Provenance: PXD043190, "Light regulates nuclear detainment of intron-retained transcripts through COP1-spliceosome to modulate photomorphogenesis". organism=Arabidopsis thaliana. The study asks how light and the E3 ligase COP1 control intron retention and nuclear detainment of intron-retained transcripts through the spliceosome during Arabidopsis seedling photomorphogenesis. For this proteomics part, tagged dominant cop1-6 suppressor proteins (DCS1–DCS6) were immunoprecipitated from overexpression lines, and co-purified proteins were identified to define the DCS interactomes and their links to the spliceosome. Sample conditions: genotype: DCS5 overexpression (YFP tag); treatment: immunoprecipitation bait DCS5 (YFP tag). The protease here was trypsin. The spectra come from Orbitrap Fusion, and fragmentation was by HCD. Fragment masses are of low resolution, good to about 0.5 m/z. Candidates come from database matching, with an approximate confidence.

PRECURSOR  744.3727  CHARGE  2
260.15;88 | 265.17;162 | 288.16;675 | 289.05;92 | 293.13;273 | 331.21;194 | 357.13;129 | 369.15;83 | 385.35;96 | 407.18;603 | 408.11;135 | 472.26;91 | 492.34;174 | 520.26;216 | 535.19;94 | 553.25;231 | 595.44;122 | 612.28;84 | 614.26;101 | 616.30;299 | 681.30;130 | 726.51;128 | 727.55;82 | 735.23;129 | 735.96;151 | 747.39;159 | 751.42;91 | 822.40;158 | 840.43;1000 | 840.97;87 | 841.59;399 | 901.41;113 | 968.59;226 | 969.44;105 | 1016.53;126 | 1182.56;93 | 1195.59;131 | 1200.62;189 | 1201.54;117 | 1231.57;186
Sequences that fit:
* YENLKPPSSPSPTA (0.90)
Mods: none
Chemical formula: C66H102N16O23
Mass error: +0.3 ppm
Intensity explained: 61%
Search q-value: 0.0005
Observed mass: 1486.731 Da
Cleavage: one end was not made by the enzyme
Stretches of unproven order: Y1-E2, P6-S9, P10-S11, P12-A14
Fragment assignments: y9 (840.43) | y3 (288.16) | b3 (407.18) | b2 (293.13) | y10 (968.59) | b4 (520.26) | b11 (1200.62) | a4 (492.34) | a2 (265.17) | y9-H2O (822.40) | b3 isotope (408.11) | y12 (1195.59) | precursor-H2O 2+ (735.23) | y4-H2O (357.13) | b9 (1016.53) | b11 isotope (1201.54) | y10 isotope (969.44) | b11-H2O (1182.56) | y5 (472.26)